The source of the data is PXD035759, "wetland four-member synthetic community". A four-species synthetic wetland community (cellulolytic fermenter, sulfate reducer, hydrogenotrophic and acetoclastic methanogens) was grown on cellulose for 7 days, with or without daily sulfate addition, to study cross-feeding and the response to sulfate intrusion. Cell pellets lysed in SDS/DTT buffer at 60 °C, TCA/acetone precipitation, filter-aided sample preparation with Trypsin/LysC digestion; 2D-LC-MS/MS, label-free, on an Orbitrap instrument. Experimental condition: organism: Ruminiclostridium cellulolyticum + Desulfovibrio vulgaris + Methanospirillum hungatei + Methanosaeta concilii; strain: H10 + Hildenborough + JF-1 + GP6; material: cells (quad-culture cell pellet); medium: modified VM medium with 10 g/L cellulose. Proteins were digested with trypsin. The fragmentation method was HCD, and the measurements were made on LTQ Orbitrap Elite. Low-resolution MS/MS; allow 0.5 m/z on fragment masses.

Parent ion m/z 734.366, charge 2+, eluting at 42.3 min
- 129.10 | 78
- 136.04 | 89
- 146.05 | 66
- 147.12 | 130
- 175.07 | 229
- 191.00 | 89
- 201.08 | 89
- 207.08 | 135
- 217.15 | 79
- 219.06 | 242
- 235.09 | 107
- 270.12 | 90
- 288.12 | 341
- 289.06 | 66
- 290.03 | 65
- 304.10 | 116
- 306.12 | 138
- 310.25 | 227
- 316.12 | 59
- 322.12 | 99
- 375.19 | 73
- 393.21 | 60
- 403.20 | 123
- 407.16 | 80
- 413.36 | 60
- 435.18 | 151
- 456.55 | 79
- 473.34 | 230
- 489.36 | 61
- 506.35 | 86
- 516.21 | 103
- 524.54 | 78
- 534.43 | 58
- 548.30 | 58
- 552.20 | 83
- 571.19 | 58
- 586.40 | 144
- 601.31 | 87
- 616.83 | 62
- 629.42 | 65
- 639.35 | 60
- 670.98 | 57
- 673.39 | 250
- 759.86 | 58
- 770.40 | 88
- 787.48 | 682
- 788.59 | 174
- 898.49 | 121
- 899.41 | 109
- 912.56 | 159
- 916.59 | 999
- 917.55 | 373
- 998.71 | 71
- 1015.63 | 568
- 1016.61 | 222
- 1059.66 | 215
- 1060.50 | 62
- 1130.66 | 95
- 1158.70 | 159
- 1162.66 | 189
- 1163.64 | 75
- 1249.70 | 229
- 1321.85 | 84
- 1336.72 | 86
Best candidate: MSSFVENSINAIR (0.99)
Chemical formula: C62H102N18O21S; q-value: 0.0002; Protein's organism: Ruminiclostridium cellulolyticum; Observed mass: 1466.717 Da
Peak assignments:
m/z 175.07: y1
m/z 191.00: a2
m/z 201.08: b2-18
m/z 219.06: b2
m/z 288.12: b3-18 or y2
m/z 306.12: b3
m/z 435.18: b4-18
m/z 473.34: y4
m/z 552.20: b5
m/z 586.40: y5
m/z 673.39: y6
m/z 770.40: y7-17
m/z 787.48: y7
m/z 788.59: y7 iso1
m/z 898.49: y8-18
m/z 916.59: y8
m/z 917.55: y8 iso1
m/z 1015.63: y9
m/z 1016.61: y9 iso1
m/z 1162.66: y10
m/z 1249.70: y11
m/z 1336.72: y12